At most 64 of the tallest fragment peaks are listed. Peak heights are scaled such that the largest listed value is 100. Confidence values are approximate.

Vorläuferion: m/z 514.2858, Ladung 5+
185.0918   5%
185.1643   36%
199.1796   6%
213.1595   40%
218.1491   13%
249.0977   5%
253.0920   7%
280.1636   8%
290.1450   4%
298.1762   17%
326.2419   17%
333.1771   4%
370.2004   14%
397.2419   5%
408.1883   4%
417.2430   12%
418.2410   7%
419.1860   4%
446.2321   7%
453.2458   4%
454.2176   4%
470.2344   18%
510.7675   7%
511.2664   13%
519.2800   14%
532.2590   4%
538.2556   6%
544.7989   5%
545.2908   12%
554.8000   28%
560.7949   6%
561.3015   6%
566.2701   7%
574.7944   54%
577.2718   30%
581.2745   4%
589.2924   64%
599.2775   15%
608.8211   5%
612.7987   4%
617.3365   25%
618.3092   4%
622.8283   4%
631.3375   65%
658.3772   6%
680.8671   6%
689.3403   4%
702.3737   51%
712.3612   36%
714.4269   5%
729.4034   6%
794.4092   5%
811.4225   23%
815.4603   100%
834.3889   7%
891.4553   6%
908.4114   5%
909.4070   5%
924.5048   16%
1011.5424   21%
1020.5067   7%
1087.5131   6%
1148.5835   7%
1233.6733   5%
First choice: LKEHLHFDQLVVPSLVLEHDAK (99%)
Modified residues: none | Elemental formula: C118H187N31O33 | Explained intensity: 42% | Bonds covered: 14 of 21 | Species: Mytilus edulis | Measured neutral mass: 2566.393 Da
Identified fragments:
185.0918   5% <?>
185.1643   36% <?>
199.1796   6% <?>
213.1595   40% <?>
218.1491   13% <y2>
249.0977   5% <?>
253.0920   7% <?>
280.1636   8% <int. PSL-H2O>
290.1450   4% <?>
298.1762   17% <int. PSL>
326.2419   17% <int. LVL>
333.1771   4% <y3>
370.2004   14% <y10^3+>
397.2419   5% <int. VPSL>
408.1883   4% <?>
417.2430   12% <?>
418.2410   7% <?>
419.1860   4% <?>
446.2321   7% <?>
453.2458   4% <b7^2+>
454.2176   4% <?>
470.2344   18% <y4>
510.7675   7% <b8^2+>
511.2664   13% <?>
519.2800   14% <?>
532.2590   4% <?>
538.2556   6% <?>
544.7989   5% <?>
545.2908   12% <?>
554.8000   28% <y10^2+>
560.7949   6% <?>
561.3015   6% <?>
566.2701   7% <?>
574.7944   54% <b9^2+>
577.2718   30% <?>
581.2745   4% <y5-H2O>
589.2924   64% <?>
599.2775   15% <y5>
608.8211   5% <?>
612.7987   4% <?>
617.3365   25% <?>
618.3092   4% <?>
622.8283   4% <b10-NH3^2+>
631.3375   65% <b10^2+>
658.3772   6% <?>
680.8671   6% <b11^2+>
689.3403   4% <?>
702.3737   51% <?>
712.3612   36% <y6>
714.4269   5% <?>
729.4034   6% <?>
794.4092   5% <y7-NH3>
811.4225   23% <y7>
815.4603   100% <?>
834.3889   7% <?>
891.4553   6% <?>
908.4114   5% <?>
909.4070   5% <?>
924.5048   16% <y8>
1011.5424   21% <y9>
1020.5067   7% <b8>
1087.5131   6% <?>
1148.5835   7% <b9>
1233.6733   5% <?>

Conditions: Organism(s): Mytilus edulis. Recorded for this sample: material: digestive gland mitochondria; extract: phosphoprotein enrichment; treatment: normoxic control. Protease: trypsin. Spectra were acquired on Q Exactive.